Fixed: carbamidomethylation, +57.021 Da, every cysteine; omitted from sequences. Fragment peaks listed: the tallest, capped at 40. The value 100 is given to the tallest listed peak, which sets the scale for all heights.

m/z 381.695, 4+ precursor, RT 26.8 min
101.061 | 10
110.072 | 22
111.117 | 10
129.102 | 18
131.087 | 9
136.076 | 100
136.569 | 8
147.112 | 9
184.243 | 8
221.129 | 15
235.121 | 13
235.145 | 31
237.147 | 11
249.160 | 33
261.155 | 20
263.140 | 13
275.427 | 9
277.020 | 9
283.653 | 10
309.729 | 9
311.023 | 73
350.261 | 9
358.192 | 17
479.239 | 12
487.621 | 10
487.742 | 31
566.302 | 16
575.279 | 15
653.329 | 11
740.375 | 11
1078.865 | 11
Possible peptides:
1. VYISSPHSSPAHNK | 0.99
Modified residues: none
Elemental formula: C67H102N20O21
Monoisotopic mass: 1522.7528 Da
Intensity explained: 52%
Backbone bonds with an ion: 7 of 13
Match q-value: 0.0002
From protein: WD repeat-containing protein 11 (Wdr11, Q8K1X1)
Residues: 201-214
Species: Mus musculus
Precursor neutral mass: 1522.751 Da
Order not shown by the fragments: V1-Y2, I3-S5, P6-H7, P10-H12
Ions assigned:
ion	m/z
y1	147.112
y2	261.155
y5	566.302
y5 2+	283.653
y6	653.329
y7	740.375
y9 2+	487.742
b2	263.140
y1-H2O	129.102
y9-NH3 2+	479.239
a2	235.145
imm. H	110.072
imm. Y	136.076

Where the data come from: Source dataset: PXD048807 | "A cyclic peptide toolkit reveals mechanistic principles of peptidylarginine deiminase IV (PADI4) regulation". Sample species: Mus musculus. Sample conditions: strain: E14 mouse embryonic stem cells; material: cell lysate; genotype: stable expression of human PADI4; extract: cyclic peptide pull-down. The protein sample was treated with trypsin for digestion. Tandem mass spectra were obtained on Q Exactive by means of HCD fragmentation.